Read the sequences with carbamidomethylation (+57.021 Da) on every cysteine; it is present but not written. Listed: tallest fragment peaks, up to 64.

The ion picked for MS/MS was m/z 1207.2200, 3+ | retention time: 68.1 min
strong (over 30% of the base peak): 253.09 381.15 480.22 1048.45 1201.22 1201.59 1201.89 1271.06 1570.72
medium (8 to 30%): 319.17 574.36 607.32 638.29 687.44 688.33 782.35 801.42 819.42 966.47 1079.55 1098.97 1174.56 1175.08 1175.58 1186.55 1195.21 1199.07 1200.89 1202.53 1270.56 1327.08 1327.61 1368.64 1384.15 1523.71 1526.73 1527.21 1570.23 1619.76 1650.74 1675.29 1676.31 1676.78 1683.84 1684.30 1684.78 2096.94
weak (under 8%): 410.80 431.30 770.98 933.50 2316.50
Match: DHQVSNTALLNTQTPIYGTEHNSENTDFGDSGR at M+1 - probable, 90%
Modifications: none | Calculated monoisotopic mass: 3617.6255 Da | Share of listed intensity explained: 53% | Cleavages seen: 10 of 32 | Protein: Zinc finger protein 462 (ZNF462, Q96JM2) | Protein positions: 809-841 | Precursor neutral mass: 3618.638 Da (M+1 peak) | Residues the ladder does not order: D1-H2, S5-T7, A8-L9, N11-Q13, P15-D27, F28-D30, S31-R33
What each peak is:
253.09,b2+
319.17,y3+
381.15,b3+
480.22,b4+
638.29,y6+
782.35,b7+
966.47,b9+
1048.45,y19++
1079.55,b10+
1098.97,y20++
1175.58,b11-H2O+
1200.89,p-H2O+++
1201.22,p-NH3+++
1270.56,y23++
1271.06,y23++ isotope
1327.08,y24++
1570.23,y29++
1570.72,y29++ isotope
1619.76,y30++
1650.74,b30++
1675.29,y31-NH3++

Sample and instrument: Species sampled: Homo sapiens. Conditions of this sample: strain: U2OS; treatment: hydroxyurea; time: 24 h; extract: His10-SUMO-2 conjugate purification (denaturing). Proteins were proteolysed with trypsin. The peptide ions were fragmented by HCD.